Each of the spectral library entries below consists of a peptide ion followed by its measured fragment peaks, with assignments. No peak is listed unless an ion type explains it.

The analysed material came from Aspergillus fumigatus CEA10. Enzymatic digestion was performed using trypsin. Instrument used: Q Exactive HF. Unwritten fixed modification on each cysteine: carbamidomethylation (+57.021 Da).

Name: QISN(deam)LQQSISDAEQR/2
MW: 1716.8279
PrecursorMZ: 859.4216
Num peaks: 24
158.092 13 y1-NH3
175.118 39 y1
214.155 100 a2
224.139 21 b2-H2O
242.149 33 b2
270.145 28 int. SIS-H2O
288.157 20 int. SIS
301.186 19 a3
311.172 30 b3-H2O
312.157 18 b3-NH3
329.181 16 b3
426.199 39 b4-H2O
432.223 13 y3
444.214 17 b4
503.258 87 y4
668.336 15 b6-NH3
705.318 63 y6
818.407 25 y7
905.436 73 y8
1033.494 45 y9
1161.558 42 y10
1274.645 30 y11
1389.644 18 y12
1476.695 40 y13
Chance of being right: 0.99

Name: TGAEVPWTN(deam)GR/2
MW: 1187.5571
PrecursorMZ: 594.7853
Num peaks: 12
129.066 15 int. GA
159.077 48 b2
175.119 26 y1
201.087 18 int. AE
230.113 46 b3
232.141 100 y2
300.158 10 int. AEV
331.159 14 a4
347.168 19 y3
359.155 31 b4
448.217 13 y4
731.346 94 y6
Chance of being right: 0.99